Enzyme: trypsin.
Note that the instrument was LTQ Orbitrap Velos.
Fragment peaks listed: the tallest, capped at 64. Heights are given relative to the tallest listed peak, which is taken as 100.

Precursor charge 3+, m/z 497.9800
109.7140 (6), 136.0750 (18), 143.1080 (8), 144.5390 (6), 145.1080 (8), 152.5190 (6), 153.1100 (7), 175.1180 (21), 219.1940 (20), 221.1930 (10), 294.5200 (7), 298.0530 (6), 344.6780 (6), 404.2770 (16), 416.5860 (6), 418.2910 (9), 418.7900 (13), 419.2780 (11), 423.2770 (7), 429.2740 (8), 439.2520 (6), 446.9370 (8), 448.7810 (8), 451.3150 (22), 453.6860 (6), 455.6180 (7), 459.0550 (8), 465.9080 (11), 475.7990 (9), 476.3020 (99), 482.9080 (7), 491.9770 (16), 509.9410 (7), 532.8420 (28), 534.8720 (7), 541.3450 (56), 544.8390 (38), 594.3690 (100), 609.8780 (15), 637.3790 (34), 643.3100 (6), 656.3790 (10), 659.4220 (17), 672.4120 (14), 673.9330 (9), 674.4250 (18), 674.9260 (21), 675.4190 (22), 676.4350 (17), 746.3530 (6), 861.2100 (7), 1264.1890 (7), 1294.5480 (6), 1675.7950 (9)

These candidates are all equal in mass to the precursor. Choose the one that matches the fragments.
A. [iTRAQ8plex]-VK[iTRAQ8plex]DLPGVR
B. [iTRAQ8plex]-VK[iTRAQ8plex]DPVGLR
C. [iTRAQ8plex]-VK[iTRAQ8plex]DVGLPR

Select A ([iTRAQ8plex]-VK[iTRAQ8plex]DLPGVR). How many b and y ions match? 10 for A, 8 for B and 8 for C.

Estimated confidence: 85%
Assigned peaks: 175.1180 [y1]; 541.3450 [y5]; 656.3790 [y6]; 544.8390 [y7++]; 404.2770 [b1]; 418.7900 [b2++]; 476.3020 [b3++]; 532.8420 [b4++]; 609.8780 [b6++]; 659.4220 [b7++]; 491.9770 [precursor-H2O+++]